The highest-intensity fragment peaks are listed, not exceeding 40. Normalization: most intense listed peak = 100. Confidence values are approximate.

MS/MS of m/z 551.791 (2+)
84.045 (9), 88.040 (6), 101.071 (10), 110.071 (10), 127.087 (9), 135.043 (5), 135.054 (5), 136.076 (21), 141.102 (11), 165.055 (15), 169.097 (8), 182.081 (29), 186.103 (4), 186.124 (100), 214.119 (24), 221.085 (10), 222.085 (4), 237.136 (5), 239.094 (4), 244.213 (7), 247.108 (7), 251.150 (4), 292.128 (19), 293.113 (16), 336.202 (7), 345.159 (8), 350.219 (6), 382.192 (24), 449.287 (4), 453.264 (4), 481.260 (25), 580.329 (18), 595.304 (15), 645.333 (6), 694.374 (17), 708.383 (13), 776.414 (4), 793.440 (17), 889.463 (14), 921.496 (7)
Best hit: NVMIHVVQY
Assignment confidence: 0.99
Modifications: none
Calculated mass: 1101.5641 Da
Intensity explained: 75%
Backbone bonds with an ion: 7 of 8
Species: Homo sapiens
Residues whose order the peaks leave open: N1-V2
Assigned peaks:
182.081	y1
645.333	y5
889.463	y7
214.119	b2
345.159	b3
595.304	b5
694.374	b6
793.440	b7
921.496	b8
292.128	y2-H2O
293.113	y2-NH3
776.414	b7-NH3
186.124	a2
237.136	int HV
251.150	int IH
336.202	int HVV
350.219	int IHV
382.192	int MIH
449.287	int IHVV
481.260	int VMIH
84.045	imm. Q-NH3
101.071	imm. Q
110.071	imm. H
136.076	imm. Y

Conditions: Organism of origin: Homo sapiens. Protease treatment was omitted before the peptides were measured. Instrument: Orbitrap Fusion, HCD.